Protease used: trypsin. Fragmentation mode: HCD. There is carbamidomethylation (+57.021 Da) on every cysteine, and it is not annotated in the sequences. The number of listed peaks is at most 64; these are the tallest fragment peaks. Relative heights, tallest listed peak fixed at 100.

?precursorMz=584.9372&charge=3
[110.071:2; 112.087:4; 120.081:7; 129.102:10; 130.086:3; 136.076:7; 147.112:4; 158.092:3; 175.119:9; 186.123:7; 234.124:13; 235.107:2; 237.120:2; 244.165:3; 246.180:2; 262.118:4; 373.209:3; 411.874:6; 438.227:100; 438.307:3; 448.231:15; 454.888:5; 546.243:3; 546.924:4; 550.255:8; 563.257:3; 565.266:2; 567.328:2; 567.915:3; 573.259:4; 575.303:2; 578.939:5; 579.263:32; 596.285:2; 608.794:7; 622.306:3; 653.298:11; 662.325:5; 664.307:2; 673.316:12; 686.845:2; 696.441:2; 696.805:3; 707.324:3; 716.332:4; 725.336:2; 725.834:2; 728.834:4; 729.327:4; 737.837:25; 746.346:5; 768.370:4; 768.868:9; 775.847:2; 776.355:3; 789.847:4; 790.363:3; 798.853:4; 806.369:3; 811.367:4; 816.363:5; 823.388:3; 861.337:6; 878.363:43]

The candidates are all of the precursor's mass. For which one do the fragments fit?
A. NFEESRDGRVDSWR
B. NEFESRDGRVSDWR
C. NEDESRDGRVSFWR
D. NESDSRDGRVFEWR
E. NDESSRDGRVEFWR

Answer: A

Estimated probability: 99%
What each peak is:
ion	m/z
y7(2+)	438.227
b7	878.363
p-NH3(3+)	579.263
y12-NH3(2+)	737.837
y3	448.231
a2	234.124
y11-NH3(2+)	673.316
b11(2+)	653.298
y1	175.119
imm. F	120.081
y10-NH3(2+)	608.794
b7-NH3	861.337
y5	662.325
y12(2+)	746.346
y11(3+)	454.888
p-H2O(3+)	578.939
y13-NH3(2+)	811.367
b13(2+)	789.847
b2	262.118
imm. R-NH3	112.087
y13(3+)	546.924
y1-NH3	158.092
b9(2+)	546.243
y4	563.257
b12(2+)	696.805